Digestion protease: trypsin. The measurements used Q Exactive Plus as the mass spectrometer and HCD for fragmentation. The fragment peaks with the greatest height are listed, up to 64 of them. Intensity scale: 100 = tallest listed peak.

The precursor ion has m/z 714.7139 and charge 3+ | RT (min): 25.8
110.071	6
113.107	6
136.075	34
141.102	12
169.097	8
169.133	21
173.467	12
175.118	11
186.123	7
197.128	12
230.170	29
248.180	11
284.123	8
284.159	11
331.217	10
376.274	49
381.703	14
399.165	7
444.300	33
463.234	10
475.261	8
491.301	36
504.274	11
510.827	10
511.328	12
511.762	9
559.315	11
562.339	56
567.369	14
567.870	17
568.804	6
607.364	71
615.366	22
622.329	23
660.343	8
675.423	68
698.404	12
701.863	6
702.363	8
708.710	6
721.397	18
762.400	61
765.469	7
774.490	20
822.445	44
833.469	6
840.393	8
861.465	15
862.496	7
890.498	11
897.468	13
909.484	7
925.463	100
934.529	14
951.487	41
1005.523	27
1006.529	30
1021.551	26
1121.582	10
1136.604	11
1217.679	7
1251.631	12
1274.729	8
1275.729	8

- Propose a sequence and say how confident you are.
  [TMT6plex]-AISGGM[Oxidation]YPVSC[Carbamidomethyl]VLADK[TMT6plex]
Estimated confidence: 99%

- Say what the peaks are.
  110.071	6 [unassigned]
113.107	6 [unassigned]
136.075	34 [imm Y]
141.102	12 [unassigned]
169.097	8 [unassigned]
169.133	21 [int(PV-CO)]
173.467	12 [unassigned]
175.118	11 [unassigned]
186.123	7 [unassigned]
197.128	12 [int(PV)]
230.170	29 [cleaved tag]
248.180	11 [unassigned]
284.123	8 [unassigned]
284.159	11 [int(PVS)]
331.217	10 [unassigned]
376.274	49 [y1]
381.703	14 [unassigned]
399.165	7 [unassigned]
444.300	33 [unassigned]
463.234	10 [unassigned]
475.261	8 [unassigned]
491.301	36 [y2]
504.274	11 [unassigned]
510.827	10 [unassigned]
511.328	12 [unassigned]
511.762	9 [unassigned]
559.315	11 [unassigned]
562.339	56 [y3]
567.369	14 [unassigned]
567.870	17 [unassigned]
568.804	6 [unassigned]
607.364	71 [unassigned]
615.366	22 [b5]
622.329	23 [unassigned]
660.343	8 [unassigned]
675.423	68 [y4]
698.404	12 [b6-CH4SO]
701.863	6 [unassigned]
702.363	8 [unassigned]
708.710	6 [precursor-H2O 3+]
721.397	18 [unassigned]
762.400	61 [b6]
765.469	7 [unassigned]
774.490	20 [y5]
822.445	44 [unassigned]
833.469	6 [unassigned]
840.393	8 [unassigned]
861.465	15 [b7-CH4SO]
862.496	7 [unassigned]
890.498	11 [unassigned]
897.468	13 [a7]
909.484	7 [unassigned]
925.463	100 [b7]
934.529	14 [y6]
951.487	41 [unassigned]
1005.523	27 [unassigned]
1006.529	30 [unassigned]
1021.551	26 [y7]
1121.582	10 [b9]
1136.604	11 [unassigned]
1217.679	7 [y9]
1251.631	12 [unassigned]
1274.729	8 [unassigned]
1275.729	8 [unassigned]

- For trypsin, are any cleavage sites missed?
  Zero.

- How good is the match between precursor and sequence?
  The calculated m/z equals 714.7162; accordingly, the error equals -3.2 ppm.

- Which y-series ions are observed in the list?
  y1, y2, y3, y4, y5, y6, y7 and y9.